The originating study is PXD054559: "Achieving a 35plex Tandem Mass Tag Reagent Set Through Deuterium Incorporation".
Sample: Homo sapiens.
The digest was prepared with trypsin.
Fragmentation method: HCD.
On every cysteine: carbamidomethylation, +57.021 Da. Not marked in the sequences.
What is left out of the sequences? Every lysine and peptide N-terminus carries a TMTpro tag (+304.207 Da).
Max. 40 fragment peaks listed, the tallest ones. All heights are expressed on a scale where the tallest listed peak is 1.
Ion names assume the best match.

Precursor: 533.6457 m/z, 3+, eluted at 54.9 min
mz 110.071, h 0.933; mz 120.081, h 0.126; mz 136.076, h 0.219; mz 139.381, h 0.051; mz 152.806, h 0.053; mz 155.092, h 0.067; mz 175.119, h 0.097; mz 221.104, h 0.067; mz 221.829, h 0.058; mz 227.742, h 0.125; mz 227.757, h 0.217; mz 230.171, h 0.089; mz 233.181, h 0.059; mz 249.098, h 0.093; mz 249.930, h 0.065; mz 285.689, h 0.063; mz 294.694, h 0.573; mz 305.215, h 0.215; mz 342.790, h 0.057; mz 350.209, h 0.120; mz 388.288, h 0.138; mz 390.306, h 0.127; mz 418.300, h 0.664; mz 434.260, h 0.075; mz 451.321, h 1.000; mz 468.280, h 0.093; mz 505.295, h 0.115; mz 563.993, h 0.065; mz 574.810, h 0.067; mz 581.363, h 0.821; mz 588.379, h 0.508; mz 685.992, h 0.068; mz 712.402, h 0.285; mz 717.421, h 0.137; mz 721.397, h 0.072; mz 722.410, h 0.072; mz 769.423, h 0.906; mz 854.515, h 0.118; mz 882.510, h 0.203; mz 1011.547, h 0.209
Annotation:
- 451.321: y1
- 110.071: imm(H)
- 769.423: b4
- 581.363: b2
- 418.300: b1
- 294.694: y2(2+)
- 588.379: y2
- 712.402: b3
- 136.076: imm(Y)
- 305.215: whole tag
- 1011.547: b6
- 882.510: b5
- 717.421: y3
- 390.306: a1
- 350.209: y3-18(2+)
- 854.515: a5
- 574.810: b7(2+)
Candidate: LYMGLEHK
Confidence: 0.99
Competing matches: none found
Mods: only the fixed ones | Formula: C61[13C]14H121N13[15N]4O18S | Precursor mass error: +0.3 ppm | Backbone bonds with an ion: 7 of 7 | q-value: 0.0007 | Order not shown by the fragments: none